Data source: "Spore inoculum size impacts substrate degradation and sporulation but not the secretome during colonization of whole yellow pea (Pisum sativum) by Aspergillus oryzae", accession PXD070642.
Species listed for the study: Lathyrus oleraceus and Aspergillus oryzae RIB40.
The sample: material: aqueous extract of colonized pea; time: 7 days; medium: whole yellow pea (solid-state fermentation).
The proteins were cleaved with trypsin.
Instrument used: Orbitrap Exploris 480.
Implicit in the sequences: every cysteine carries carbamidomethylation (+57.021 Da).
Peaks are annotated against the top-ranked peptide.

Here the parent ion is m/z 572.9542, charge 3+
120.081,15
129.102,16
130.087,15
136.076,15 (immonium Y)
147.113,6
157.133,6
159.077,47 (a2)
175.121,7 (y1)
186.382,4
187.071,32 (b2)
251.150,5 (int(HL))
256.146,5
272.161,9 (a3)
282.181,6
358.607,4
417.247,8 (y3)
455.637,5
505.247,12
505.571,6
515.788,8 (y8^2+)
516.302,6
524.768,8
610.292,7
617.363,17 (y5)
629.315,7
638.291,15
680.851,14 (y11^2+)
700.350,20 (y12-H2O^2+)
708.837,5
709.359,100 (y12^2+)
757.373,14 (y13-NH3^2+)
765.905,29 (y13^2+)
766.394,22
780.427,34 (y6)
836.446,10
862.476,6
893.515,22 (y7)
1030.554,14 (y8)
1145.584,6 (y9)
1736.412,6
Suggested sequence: DALGSQDHLYTVIER
Estimated confidence: 99%
Error: -4.1 ppm
Matched intensity: 67%
Bonds covered: 10 of 14
Protein match: Mannitol 2-dehydrogenase (AO090011000230, Q2U100)
Residues: 82-96
Protein's organism: Aspergillus oryzae
Observed mass: 1715.841 Da